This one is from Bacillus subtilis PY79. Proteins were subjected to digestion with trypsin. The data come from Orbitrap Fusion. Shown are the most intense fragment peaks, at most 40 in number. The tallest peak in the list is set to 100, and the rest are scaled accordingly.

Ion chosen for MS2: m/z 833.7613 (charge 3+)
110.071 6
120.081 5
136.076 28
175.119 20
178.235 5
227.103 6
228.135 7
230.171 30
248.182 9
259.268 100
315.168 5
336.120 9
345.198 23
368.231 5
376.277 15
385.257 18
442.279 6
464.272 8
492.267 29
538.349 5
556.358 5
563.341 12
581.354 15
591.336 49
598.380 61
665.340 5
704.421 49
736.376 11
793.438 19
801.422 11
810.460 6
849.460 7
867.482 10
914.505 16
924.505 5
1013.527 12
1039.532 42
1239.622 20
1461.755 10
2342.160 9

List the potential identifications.
(tmt)-DFVLYGDVTGETYPDGRPIR
Confidence: 99%

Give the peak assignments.
120.081 → Imm-F
136.076 → Imm-Y
175.119 → y1
230.171 → intact tag
336.120 → YGD internal
345.198 → b1
368.231 → y3-NH3
385.257 → y3
464.272 → a2
492.267 → b2
563.341 → a3
581.354 → y5-NH3
591.336 → b3
598.380 → y5
704.421 → b4
793.438 → y7-NH3
810.460 → y7
867.482 → b5
924.505 → b6
1039.532 → b7

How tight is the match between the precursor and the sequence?
-0.9 ppm, based on a calculated m/z of 833.7621.

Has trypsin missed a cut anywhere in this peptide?
No missed sites.

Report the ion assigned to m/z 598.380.
What appears at m/z 598.380 is y5, namely the last 5 residues (GRPIR), charge 1+.

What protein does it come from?
Bis(5'-nucleosyl)-tetraphosphatase PrpE [asymmetrical] (prpE, O31614), residues 156 to 175.